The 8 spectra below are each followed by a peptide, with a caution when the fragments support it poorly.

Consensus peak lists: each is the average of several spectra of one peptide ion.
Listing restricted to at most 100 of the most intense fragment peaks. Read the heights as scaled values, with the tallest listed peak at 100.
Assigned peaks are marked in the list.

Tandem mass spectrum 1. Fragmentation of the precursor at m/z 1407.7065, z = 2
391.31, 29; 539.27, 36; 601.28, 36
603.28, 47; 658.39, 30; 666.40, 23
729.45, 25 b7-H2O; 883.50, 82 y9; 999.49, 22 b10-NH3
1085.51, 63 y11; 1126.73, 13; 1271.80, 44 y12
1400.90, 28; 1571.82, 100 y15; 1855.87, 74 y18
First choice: LQDAGYVIVGNIGDQWSDILGAPEGAR
Probability: 60%
Lower-ranked matches: something unlisted (40%)

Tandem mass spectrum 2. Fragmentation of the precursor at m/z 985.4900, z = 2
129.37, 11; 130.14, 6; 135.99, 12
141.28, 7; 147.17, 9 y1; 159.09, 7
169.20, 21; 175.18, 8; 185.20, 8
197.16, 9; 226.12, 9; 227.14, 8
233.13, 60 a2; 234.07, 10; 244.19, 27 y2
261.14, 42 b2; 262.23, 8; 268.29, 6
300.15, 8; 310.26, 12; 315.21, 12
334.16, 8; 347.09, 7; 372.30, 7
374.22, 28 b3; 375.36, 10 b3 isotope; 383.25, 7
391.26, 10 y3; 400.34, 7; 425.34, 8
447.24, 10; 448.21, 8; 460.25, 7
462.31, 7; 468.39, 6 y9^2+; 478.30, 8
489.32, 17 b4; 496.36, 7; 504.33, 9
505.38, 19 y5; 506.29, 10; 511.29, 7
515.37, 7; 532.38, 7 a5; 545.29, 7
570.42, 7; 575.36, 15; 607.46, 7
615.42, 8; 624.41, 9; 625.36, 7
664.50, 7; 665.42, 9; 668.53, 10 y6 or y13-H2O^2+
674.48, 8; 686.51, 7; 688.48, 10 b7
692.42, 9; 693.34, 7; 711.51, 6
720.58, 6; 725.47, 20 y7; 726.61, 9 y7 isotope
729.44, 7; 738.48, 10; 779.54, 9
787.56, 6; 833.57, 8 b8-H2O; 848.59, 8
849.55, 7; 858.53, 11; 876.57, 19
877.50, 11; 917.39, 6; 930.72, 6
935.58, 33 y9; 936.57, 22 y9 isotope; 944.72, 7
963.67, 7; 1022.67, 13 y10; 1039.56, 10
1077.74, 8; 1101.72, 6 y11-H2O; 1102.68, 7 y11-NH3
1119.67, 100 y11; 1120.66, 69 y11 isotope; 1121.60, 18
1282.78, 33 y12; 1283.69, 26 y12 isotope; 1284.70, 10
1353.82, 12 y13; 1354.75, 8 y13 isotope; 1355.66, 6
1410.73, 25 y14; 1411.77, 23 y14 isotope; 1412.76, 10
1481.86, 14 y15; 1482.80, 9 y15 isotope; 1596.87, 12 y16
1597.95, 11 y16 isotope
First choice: M(+15.99)IIDAGAYPSPLGYGGFPK
Probability: 99%

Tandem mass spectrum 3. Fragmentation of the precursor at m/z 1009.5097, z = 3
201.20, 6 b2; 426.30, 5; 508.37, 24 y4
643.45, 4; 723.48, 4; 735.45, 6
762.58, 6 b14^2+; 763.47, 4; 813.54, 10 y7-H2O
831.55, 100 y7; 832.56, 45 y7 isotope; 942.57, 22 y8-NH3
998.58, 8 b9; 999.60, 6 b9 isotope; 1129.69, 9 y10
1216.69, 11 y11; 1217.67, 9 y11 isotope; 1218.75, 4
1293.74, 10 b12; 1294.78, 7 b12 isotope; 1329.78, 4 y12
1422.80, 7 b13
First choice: LSFGFPHPDPVVETSSLSAVQPPEPTYK
Probability: 90%

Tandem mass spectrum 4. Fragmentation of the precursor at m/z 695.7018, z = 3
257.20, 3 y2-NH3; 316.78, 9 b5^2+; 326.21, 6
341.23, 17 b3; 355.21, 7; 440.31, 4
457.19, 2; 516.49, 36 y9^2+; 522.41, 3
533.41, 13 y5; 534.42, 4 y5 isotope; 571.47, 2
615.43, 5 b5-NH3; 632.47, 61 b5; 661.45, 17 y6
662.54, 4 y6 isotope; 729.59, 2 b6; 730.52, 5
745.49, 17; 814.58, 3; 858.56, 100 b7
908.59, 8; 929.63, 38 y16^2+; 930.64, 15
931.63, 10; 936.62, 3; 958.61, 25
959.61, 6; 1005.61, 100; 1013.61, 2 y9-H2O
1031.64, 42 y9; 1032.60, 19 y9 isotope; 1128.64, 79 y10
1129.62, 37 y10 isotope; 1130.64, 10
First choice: RALYQPEVPPC(+57.02)LQGTTVR
Probability: 99%

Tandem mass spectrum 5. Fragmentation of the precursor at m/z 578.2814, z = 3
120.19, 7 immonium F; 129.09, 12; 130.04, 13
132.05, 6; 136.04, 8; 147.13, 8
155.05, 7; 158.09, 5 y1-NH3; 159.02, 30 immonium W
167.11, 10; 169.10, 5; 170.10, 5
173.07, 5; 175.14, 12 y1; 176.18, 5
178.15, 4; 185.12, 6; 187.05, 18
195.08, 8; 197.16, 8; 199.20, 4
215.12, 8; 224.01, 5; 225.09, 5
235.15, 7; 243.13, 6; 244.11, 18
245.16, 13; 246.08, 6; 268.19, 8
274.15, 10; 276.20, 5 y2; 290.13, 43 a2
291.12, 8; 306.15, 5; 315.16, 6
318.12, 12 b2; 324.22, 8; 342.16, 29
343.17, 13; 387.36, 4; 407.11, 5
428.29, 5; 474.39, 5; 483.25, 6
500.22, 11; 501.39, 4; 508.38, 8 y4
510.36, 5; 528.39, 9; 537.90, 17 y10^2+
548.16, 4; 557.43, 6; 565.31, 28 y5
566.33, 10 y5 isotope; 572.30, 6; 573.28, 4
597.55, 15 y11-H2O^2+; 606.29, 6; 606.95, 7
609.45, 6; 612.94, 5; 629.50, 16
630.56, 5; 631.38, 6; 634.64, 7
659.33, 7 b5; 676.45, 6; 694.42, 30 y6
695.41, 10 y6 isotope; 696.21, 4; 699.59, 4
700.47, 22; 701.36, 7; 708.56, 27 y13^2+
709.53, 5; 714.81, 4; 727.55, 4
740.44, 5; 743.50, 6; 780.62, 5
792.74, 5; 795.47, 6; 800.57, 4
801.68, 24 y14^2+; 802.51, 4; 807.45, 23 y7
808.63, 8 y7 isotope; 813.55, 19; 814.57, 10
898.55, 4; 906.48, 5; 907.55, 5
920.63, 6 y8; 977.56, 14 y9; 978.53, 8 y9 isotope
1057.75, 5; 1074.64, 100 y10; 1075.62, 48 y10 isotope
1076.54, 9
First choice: MWFGHPGILEGTMTR
Probability: 99%

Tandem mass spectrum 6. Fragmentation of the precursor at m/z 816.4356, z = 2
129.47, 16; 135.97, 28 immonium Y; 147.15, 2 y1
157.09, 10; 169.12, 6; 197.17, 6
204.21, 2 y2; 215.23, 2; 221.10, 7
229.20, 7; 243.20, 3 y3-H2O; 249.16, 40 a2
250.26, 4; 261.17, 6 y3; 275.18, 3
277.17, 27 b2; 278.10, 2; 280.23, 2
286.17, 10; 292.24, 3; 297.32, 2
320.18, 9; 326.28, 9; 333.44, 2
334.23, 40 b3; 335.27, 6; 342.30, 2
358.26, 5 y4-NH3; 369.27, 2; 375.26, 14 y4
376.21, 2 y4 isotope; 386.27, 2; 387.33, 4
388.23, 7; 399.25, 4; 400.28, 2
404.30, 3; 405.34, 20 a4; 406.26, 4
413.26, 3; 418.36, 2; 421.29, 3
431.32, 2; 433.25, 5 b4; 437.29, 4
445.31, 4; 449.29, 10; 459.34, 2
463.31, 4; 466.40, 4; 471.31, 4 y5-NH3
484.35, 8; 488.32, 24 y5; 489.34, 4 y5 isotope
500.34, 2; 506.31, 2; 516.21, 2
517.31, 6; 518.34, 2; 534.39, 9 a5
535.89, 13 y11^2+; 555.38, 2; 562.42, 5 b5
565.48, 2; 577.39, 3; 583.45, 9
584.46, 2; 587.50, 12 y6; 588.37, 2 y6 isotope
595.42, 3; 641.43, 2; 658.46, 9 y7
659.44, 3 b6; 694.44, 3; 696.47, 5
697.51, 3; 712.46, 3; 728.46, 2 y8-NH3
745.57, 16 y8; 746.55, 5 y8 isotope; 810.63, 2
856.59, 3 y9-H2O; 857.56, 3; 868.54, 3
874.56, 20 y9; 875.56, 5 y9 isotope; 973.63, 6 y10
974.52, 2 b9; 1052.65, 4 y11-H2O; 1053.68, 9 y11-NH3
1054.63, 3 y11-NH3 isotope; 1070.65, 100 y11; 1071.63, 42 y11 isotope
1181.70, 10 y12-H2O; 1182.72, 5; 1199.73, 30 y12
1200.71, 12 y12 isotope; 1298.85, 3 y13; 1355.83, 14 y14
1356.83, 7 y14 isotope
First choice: LYGVEPVESAVLNGGK
Probability: 99%

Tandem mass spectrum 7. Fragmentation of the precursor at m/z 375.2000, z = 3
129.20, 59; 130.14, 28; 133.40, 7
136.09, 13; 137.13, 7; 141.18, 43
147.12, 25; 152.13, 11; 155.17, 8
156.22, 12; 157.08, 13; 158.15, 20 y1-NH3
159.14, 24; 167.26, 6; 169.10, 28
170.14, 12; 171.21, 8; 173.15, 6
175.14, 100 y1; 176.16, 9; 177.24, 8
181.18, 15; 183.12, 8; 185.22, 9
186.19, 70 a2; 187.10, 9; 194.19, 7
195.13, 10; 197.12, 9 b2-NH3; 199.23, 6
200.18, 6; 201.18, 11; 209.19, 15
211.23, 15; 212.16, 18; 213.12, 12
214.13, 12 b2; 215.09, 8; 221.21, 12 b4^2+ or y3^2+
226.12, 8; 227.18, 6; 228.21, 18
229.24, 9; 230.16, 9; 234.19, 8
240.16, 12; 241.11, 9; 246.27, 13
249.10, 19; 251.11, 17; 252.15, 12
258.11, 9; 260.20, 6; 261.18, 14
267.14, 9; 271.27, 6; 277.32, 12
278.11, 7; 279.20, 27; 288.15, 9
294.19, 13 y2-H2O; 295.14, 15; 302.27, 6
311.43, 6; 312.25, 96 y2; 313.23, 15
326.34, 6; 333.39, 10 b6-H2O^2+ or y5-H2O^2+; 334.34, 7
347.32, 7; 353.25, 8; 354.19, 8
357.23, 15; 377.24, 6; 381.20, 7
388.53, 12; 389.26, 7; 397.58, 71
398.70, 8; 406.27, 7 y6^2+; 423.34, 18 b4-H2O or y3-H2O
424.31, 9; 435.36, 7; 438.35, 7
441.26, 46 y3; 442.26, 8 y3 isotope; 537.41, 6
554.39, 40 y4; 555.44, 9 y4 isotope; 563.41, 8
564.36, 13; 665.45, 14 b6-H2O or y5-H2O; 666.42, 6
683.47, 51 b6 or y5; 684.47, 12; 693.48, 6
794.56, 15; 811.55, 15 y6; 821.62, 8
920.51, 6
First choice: NVVQEIEHR
Probability: 99%

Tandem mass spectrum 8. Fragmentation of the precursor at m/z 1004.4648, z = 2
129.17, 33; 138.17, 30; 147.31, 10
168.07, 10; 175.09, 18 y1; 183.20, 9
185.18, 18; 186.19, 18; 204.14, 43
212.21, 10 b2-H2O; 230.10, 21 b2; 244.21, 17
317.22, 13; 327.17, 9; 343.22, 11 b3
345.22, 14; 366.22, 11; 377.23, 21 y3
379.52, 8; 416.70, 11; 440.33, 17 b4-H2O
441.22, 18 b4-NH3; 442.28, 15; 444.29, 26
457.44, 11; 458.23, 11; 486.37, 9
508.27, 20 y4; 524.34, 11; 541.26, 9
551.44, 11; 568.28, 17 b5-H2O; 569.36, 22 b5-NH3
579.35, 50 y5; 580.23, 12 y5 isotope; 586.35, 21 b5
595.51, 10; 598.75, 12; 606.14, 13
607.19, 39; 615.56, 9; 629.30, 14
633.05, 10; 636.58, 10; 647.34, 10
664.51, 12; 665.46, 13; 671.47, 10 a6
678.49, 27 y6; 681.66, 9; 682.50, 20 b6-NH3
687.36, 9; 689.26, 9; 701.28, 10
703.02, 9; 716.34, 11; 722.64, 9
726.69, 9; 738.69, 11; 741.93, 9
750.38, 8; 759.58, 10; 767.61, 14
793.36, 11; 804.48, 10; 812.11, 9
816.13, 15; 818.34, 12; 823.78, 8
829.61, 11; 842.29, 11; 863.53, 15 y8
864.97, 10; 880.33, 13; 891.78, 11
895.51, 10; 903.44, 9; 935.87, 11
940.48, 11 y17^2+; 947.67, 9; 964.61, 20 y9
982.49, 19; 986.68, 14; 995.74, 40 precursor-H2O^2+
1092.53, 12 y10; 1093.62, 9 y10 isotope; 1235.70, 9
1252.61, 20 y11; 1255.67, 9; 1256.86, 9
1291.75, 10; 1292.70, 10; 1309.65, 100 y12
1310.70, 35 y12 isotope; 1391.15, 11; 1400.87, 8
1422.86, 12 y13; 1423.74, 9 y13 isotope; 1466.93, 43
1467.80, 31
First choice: QTLDQIGC(+57.02)QTNAVAMSDR
Probability: 99%

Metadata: The sample was prepared from Zea mays. Dissociation method: HCD. Low-resolution MS/MS; allow 0.5 m/z on fragment masses.